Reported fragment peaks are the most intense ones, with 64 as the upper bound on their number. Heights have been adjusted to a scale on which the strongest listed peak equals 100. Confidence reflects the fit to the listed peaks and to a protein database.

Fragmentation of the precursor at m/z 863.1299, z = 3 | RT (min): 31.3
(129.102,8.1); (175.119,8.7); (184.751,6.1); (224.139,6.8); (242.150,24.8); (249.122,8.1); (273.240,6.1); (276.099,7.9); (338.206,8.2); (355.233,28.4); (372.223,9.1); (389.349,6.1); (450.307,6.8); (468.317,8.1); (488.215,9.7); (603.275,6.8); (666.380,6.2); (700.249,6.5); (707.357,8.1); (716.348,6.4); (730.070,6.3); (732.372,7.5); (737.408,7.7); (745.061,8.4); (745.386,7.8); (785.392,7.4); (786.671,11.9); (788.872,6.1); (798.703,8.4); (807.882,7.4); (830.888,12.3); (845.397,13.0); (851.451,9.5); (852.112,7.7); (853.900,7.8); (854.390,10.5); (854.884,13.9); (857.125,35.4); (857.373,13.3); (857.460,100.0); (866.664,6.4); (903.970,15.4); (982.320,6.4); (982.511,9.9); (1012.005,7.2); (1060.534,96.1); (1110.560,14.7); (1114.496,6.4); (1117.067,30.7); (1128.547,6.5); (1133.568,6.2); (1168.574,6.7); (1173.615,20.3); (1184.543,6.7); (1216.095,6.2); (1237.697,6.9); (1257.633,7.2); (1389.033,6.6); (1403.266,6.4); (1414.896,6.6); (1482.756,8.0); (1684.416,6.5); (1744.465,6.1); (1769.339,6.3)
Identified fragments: y1 175.119 | y7 737.408 | y10 982.511 | y11 1110.560 | y12 1257.633 | y17^2 903.970 | y19^2 1012.005 | y20^2 1060.534 | y21^2 1117.067 | y22^2 1173.615 | b2 242.150 | b3 355.233 | b4 468.317 | b2-H2O 224.139 | b3-NH3 338.206 | b4-H2O 450.307 | p-H2O^3 857.125 | p-NH3^3 857.460
Candidates, best first:
1. QLILPTDKGVQHFQGSTPASAVHR	90%
Modified residues: none; Share of listed intensity explained: 55%; Cleavages seen: 10 of 23; Measured neutral mass: 2586.368 Da; Residues the ladder does not order: Q1-L2, T6-D7, K8-H12, G15-T17, P18-H23

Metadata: Sample details: run type: standard. Fragmentation mode: HCD. The peptides are synthetic standards.